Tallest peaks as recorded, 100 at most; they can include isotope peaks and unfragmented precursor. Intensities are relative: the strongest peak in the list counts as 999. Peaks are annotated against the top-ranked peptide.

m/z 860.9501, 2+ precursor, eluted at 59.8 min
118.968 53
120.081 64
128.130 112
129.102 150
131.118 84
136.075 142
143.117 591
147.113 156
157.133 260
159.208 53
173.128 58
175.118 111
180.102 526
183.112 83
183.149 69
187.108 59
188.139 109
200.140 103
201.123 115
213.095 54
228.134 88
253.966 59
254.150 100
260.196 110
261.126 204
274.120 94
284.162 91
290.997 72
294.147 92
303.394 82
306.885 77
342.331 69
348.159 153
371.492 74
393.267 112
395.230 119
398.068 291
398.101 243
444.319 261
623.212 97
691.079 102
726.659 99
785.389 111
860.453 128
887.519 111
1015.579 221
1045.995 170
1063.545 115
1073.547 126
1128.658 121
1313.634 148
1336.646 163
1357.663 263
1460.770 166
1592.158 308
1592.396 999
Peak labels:
mz,ion
147.11,y1
260.20,y2
444.32,y4
887.52,y8
1015.58,y9
1128.66,y10
1460.77,y13
261.13,b2
348.16,b3
129.10,y1-H2O
284.16,b3-CH4SO
Candidate sequences:
#1 IM[Oxidation]SMNLQDSQIAILK: very high, 99%
Mods: oxidation on M2; Molecular formula: C73H129N19O24S2; Monoisotopic mass: 1719.8899 Da; Precursor error: -2.5 ppm; Protein: Rna-binding ras-gap sh3 binding protein related (A0A3Q0KDZ3); Organism: Schistosoma mansoni; Measured neutral mass: 1719.886 Da; Order not fixed by the main ion series: I1-M2, M4-N5, D8-I11, A12-I13

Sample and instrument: organism=Schistosoma mansoni. Conditions of this sample: material: esophageal fragment of adult worm; time: adult, 45 days after mouse infection. Proteolysis: trypsin. Run on Q Exactive HF.